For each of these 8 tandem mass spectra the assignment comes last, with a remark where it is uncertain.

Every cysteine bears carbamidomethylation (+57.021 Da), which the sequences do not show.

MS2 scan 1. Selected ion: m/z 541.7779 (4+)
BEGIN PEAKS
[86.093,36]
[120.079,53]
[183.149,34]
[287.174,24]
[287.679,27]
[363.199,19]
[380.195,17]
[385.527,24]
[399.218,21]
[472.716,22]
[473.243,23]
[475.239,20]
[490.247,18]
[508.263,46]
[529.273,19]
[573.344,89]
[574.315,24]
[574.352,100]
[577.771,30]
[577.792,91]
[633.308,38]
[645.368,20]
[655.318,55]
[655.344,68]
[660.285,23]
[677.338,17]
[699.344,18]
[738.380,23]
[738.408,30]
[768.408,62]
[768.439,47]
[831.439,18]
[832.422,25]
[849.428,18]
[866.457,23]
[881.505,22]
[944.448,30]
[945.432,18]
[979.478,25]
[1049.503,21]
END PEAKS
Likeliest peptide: (ac)-SLHQFLLEPITCHAWNR (90%)
Fragment assignments: 475.239 [y3]; 472.716 [y7^2]; 577.771 [y9^2]; 385.527 [y9^3]; 380.195 [b3]; 508.263 [b4]; 655.318 [b5]; 768.408 [b6]; 881.505 [b7]; 633.308 [y10-H2O^2]; 490.247 [b4-H2O]; 120.079 [F immonium]

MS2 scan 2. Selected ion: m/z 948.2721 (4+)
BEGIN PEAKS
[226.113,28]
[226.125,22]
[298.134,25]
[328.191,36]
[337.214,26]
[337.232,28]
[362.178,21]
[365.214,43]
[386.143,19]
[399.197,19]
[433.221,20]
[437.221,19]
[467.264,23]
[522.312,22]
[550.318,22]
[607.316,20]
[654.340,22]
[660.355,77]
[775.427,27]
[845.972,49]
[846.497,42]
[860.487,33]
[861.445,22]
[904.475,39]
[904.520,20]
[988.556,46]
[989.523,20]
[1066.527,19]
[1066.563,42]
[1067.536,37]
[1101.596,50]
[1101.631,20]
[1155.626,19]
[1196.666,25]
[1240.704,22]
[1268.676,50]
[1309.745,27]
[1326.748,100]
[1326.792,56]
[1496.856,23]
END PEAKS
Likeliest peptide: VLDLSGNALEALPPGQGLGPAEPPGLPQLQSLNLSGNR (60%)
Fragment assignments: 433.221 [y4]; 660.355 [y6]; 1101.596 [y10]; 1326.748 [y12]; 1496.856 [y14]; 845.972 [y16^2]; 328.191 [b3]; 1196.666 [b12]; 1066.563 [b11-NH3]; 437.221 [internal PPGQG]; 467.264 [internal PQLQ]

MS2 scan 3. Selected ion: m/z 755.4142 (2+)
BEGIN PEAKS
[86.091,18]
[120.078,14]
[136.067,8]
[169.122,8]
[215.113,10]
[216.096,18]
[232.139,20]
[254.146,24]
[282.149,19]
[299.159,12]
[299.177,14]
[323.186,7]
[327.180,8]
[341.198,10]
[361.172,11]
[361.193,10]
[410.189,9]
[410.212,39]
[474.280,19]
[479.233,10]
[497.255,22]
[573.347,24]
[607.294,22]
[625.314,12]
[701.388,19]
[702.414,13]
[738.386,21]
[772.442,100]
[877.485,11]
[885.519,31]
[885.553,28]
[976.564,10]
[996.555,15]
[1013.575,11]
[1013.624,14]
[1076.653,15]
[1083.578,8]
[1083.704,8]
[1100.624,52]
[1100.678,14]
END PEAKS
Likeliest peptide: (pyro)-QGLQSQIAQVLEGR (99%)
Fragment assignments: 232.139 [y2]; 573.347 [y5]; 701.388 [y6]; 772.442 [y7]; 885.519 [y8]; 1013.575 [y9]; 1100.624 [y10]; 282.149 [b3]; 410.212 [b4]; 738.386 [b7]; 215.113 [y2-NH3]; 996.555 [y9-NH3]; 1083.578 [y10-NH3]; 479.233 [b5-H2O]; 607.294 [b6-H2O]; 254.146 [a3]

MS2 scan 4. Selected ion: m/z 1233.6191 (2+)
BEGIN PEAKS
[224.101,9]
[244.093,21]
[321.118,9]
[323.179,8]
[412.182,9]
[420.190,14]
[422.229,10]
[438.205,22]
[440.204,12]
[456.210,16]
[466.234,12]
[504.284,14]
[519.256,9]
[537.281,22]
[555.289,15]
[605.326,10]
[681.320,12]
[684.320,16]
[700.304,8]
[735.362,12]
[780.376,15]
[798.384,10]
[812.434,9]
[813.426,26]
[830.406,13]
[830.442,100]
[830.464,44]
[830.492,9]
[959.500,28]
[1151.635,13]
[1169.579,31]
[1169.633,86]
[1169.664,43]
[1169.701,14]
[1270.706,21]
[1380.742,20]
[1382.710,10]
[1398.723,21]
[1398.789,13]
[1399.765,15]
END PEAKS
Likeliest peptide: DGAVNGPSVVGDQTPIEPQTSIER (90%)
Fragment assignments: 504.284 [y4]; 605.326 [y5]; 830.442 [y7]; 1169.633 [y10]; 1398.723 [y12]; 244.093 [b3]; 812.434 [y7-H2O]; 456.210 [internal EPQT]

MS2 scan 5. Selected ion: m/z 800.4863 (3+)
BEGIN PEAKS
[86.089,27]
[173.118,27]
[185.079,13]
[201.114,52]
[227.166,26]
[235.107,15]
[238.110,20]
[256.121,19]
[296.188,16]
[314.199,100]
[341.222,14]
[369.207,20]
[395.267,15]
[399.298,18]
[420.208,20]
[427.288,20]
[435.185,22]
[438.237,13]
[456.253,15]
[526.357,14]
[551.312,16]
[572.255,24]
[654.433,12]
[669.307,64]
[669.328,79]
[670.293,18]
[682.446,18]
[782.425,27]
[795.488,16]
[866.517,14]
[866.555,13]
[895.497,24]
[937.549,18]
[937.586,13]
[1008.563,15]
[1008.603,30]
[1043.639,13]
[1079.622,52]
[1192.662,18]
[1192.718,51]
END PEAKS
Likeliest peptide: SLLLVPSALSLLLALLLPHCQK (90%)
Fragment assignments: 572.255 [y4]; 669.307 [y5]; 895.497 [y7]; 1008.563 [y8]; 1079.622 [y9]; 937.549 [y17^2]; 1043.639 [y19^2]; 427.288 [b4]; 526.357 [b5]; 399.298 [a4]

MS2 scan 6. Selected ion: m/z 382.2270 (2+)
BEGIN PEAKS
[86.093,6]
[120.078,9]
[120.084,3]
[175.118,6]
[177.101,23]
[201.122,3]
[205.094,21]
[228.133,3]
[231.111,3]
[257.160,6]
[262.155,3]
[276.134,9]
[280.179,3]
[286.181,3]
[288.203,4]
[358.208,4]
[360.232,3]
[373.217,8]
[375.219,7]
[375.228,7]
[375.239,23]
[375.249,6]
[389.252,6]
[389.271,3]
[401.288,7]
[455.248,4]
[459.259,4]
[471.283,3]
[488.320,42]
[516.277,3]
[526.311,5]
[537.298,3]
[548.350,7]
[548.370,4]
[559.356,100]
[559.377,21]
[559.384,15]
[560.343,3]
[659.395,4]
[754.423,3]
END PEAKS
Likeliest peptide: GFAITVR (98%)
Fragment assignments: 175.118 [y1]; 375.239 [y3]; 488.320 [y4]; 559.356 [y5]; 280.179 [y5^2]; 205.094 [b2]; 276.134 [b3]; 257.160 [y2-NH3]; 358.208 [y3-NH3]; 471.283 [y4-NH3]; 177.101 [a2]; 373.217 [parent-H2O^2]; 201.122 [internal TV]; 120.078 [F immonium]

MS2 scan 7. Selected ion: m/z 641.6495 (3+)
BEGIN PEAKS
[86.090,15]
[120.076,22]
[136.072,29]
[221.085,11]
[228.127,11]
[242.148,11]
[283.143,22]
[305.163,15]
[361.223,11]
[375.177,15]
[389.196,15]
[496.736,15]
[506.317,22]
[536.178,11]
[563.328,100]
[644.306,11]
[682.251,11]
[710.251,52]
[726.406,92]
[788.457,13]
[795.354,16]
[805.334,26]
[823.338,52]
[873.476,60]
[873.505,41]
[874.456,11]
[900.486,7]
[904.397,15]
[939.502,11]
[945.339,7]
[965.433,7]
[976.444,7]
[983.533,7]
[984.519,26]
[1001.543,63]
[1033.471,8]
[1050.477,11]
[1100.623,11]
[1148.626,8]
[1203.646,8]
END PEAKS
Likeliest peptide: SSDCPYIVQFYGALFR (90%)
Fragment assignments: 506.317 [y4]; 563.328 [y5]; 726.406 [y6]; 873.476 [y7]; 1001.543 [y8]; 1100.623 [y9]; 710.251 [b6]; 823.338 [b7]; 1050.477 [b9]; 305.163 [y2-NH3]; 984.519 [y8-NH3]; 805.334 [b7-H2O]; 904.397 [b8-H2O]

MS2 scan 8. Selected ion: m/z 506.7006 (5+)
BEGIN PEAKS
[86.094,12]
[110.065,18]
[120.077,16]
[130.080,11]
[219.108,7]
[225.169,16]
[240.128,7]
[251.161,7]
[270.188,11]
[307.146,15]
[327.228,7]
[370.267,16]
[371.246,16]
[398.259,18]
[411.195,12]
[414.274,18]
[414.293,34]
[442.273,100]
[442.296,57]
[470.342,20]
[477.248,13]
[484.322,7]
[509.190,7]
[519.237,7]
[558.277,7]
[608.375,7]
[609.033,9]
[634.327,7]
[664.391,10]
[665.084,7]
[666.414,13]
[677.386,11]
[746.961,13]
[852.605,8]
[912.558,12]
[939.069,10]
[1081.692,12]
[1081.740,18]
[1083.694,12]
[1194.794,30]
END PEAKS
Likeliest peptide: RLTAPPAAFLCHLDNLLRPLLK (90%)
Fragment assignments: 470.342 [y4]; 370.267 [y6^2]; 852.605 [y7]; 1081.692 [y9]; 666.414 [y11^2]; 664.391 [y17^3]; 270.188 [b2]; 371.246 [b3]; 442.273 [b4]; 86.094 [L/I immonium]

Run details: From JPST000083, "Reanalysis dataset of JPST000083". Species: Homo sapiens. The protein sample was treated with trypsin for digestion. The experiment used TripleTOF 5600 as its mass spectrometer.